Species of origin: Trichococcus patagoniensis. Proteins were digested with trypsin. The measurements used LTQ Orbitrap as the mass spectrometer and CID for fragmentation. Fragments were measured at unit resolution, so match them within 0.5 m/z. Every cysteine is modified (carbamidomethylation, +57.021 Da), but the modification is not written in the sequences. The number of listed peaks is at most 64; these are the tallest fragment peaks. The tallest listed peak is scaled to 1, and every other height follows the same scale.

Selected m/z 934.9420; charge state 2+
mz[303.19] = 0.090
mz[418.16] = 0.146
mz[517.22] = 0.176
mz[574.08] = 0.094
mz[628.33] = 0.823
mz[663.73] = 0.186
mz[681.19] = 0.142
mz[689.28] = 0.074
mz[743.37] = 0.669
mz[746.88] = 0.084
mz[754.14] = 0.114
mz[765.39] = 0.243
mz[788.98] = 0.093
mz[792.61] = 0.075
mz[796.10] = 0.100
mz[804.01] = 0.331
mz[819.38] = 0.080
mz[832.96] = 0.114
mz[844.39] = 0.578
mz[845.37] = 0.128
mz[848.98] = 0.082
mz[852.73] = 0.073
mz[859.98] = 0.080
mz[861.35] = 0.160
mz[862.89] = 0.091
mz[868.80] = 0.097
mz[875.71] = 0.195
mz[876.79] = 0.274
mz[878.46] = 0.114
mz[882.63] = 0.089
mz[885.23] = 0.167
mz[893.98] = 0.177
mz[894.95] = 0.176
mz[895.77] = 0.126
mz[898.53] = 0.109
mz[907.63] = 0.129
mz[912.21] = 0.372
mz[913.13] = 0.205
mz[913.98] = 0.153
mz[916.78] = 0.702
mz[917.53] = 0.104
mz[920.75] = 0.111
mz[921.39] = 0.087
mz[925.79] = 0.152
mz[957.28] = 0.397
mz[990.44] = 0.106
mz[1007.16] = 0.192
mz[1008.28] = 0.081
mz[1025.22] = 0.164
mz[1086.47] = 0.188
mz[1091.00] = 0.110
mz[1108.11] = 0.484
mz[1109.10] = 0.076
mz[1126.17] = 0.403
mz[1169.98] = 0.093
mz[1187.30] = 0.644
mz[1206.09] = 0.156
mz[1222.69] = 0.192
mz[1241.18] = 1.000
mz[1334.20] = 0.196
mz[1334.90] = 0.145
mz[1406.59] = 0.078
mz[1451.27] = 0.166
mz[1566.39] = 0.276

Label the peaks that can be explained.
y2 303.19, y3 418.16, y5 628.33, y6 743.37, y14²⁺ 788.98, y7 844.39, y7 M+1 845.37, b8 912.21, b8 M+1 913.13, precursor-H2O²⁺ 925.79, y8 957.28, b9-H2O 1007.16, b9-H2O M+1 1008.28, b9 1025.22, y9 1086.47, b10 1126.17, y10 1187.30, b11 1241.18, b14 1566.39

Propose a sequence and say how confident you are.
EYGNAFTELTDPIDQR - firm, 99%

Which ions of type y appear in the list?
y2, y3, y5, y6, y7, y8, y9, y10 and y14.

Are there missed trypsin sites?
No missed sites.

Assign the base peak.
At m/z 1241.18: b11, corresponding to the first 11 residues (EYGNAFTELTD), charge 1+.